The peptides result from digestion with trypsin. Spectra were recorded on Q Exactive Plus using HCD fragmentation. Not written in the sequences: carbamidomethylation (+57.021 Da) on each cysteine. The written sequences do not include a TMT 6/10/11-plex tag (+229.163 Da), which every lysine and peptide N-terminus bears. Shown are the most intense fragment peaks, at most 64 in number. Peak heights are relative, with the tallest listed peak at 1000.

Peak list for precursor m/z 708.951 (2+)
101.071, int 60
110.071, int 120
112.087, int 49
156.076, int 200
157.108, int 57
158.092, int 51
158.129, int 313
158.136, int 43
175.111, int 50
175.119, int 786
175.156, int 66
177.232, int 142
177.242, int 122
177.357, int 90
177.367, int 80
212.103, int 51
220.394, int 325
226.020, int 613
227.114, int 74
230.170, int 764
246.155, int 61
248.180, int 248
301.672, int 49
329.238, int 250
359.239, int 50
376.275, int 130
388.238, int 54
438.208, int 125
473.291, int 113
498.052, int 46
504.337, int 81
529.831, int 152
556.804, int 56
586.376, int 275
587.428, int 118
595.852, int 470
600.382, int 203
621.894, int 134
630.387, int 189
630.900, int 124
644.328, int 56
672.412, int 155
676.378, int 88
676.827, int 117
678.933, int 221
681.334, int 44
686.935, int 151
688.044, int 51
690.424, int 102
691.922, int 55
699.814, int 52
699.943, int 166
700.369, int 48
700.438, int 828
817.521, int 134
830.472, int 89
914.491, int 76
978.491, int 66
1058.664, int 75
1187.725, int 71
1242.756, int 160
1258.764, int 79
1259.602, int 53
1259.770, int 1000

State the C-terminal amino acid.
R, arginine.

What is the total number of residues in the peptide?
The peptide has 8 residues.

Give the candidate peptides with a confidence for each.
1) KTEQLLAR - 0.98

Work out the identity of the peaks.
700.438 is prec-NH3 2+; 175.119 is y1; 230.170 is intact tag; 586.376 is b6 2+; 600.382 is y5; 699.943 is prec-H2O 2+; 529.831 is b5 2+; 621.894 is b7 2+; 817.521 is b3; 587.428 is b1; 473.291 is b4 2+; 830.472 is y7; 1058.664 is b5; 246.155 is y2; 101.071 is Q immonium; 157.108 is y1-H2O; 158.092 is y1-NH3; 359.239 is y3; 112.087 is R-NH3 immonium

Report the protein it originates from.
Uncharacterized protein (DQK91_04575, A0A6P1ZK23), residues 17 to 24.

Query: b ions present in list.
b1, b3, b4, b5, b6 and b7.